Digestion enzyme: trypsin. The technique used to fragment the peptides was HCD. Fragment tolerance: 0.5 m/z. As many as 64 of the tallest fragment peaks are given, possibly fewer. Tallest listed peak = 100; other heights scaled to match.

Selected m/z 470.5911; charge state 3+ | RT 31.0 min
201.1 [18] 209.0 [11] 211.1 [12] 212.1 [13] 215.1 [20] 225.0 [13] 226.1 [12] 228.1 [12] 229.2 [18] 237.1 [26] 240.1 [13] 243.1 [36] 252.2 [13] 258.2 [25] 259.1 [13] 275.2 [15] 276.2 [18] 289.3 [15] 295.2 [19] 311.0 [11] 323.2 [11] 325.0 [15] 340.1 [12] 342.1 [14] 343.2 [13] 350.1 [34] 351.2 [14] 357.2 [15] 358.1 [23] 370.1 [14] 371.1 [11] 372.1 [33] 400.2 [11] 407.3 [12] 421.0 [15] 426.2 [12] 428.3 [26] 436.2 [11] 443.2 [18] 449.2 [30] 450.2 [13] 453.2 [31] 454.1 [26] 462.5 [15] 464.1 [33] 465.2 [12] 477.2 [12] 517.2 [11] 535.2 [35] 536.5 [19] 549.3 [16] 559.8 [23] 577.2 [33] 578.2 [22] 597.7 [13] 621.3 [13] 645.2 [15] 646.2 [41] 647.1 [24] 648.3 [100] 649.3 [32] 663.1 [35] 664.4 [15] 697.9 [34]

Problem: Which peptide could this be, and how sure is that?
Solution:
1. VHLVQAVQAGMEK (confidence 99%)

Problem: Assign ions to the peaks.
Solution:
ion	m/z
a2+	209.0
b4++	225.0
b2+	237.1
b5++	289.3
b3+	350.1
b4+	449.2
y4+	464.1
y4+ M+1	465.2
y5-H2O+	517.2
y5+	535.2
b5+	577.2
b6+	648.3
b6+ M+1	649.3
y6+	663.1

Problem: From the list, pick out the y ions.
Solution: y4, y5 and y6.

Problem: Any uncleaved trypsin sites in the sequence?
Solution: Zero missed sites.